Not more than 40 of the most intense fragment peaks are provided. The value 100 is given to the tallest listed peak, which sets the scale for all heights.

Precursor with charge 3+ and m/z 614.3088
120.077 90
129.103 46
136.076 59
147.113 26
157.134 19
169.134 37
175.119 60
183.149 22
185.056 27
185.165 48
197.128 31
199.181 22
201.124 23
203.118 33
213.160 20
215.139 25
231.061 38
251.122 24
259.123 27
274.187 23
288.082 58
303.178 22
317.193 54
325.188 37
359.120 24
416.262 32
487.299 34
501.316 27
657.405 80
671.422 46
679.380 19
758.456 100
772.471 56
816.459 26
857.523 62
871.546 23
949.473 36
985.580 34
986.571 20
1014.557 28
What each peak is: y1 = 175.119, b2 = 231.061, b3 = 288.082, y3 = 303.178, int(PVQ) = 325.188, b4 = 359.120, y4 = 416.262, y5 = 487.299, y7 = 657.405, y8 = 758.456, y9 = 857.523, y10 = 985.580
Peptide call: DDGAT[Formyl]GDPVQVTGLALGAR
Confidence: likely
Observed mass: 1839.905 Da

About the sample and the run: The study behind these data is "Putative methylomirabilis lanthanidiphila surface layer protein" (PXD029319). Species: Candidatus Methylomirabilis lanthanidiphila. Sample conditions: material: enriched S-layer patches from bioreactor enrichment culture; medium: nitrite mineral medium with methane; extract: S-layer enrichment (SDS boiling, ultracentrifugation). Peptides were produced with trypsin as the protease. The measurements were made on Q Exactive.